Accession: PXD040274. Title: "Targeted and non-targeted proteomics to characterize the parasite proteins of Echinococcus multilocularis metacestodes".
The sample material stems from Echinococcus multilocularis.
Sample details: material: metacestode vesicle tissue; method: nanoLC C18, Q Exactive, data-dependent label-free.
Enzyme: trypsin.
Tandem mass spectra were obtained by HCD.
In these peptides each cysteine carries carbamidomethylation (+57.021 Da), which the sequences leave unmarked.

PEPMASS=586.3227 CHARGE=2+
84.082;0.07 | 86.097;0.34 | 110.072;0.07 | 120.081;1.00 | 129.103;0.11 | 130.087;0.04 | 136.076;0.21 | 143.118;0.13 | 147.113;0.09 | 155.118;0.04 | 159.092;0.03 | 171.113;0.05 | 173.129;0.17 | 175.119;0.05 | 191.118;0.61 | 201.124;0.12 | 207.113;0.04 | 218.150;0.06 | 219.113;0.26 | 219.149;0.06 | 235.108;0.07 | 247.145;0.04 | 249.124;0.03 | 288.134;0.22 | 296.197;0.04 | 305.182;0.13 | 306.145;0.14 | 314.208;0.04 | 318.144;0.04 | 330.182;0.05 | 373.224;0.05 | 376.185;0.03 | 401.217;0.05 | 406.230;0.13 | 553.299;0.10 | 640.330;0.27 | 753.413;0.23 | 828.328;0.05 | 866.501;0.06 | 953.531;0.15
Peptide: AFSLLSFTSAK
Reliability: confident, 99%
Chemical formula: C55H86N12O16
Calculated mass: 1170.6285 Da
Cleavages seen: 9 of 10
Precursor neutral mass: 1170.631 Da
Residues whose order the peaks leave open: A1-F2
Fragment matches: imm. K-NH3 = 84.08; imm. L/I = 86.10; imm. F = 120.08; y1-H2O = 129.10; y1-NH3 = 130.09; y1 = 147.11; a2 = 191.12; y2-NH3 = 201.12; internal-FS-CO = 207.11; y2 = 218.15; b2 = 219.11; internal-FS = 235.11; internal-FT = 249.12; b3-H2O = 288.13; internal-SLL-H2O = 296.20; y3 = 305.18; b3 = 306.15; internal-SLL = 314.21; b4-H2O = 401.22; y4 = 406.23; y5 = 553.30; y6 = 640.33; y7 = 753.41; y8 = 866.50; y9 = 953.53